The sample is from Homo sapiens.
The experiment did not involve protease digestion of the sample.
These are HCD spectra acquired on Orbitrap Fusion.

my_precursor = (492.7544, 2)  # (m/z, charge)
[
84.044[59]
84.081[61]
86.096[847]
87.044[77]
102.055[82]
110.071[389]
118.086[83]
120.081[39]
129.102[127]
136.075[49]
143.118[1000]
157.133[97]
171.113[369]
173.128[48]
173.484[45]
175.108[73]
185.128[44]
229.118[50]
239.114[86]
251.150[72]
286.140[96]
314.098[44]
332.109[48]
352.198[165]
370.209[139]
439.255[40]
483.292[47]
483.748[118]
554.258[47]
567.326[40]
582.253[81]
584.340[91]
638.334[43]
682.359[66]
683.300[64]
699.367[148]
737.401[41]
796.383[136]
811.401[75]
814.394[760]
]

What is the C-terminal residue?
Leucine or isoleucine (L/I).

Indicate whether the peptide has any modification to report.
Modifications to report: none.

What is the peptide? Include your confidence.
GLDDTLHTI [0.99]

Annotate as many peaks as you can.
  370.209 y3
  483.292 y4
  584.340 y5
  699.367 y6
  814.394 y7
  171.113 b2
  286.140 b3
  352.198 y3-H2O
  796.383 y7-H2O
  143.118 a2
  483.748 precursor-H2O^2
  229.118 internal LD
  239.114 internal HT
  251.150 internal LH
  314.098 internal DDT-H2O
  332.109 internal DDT
  86.096 immonium L/I
  110.071 immonium H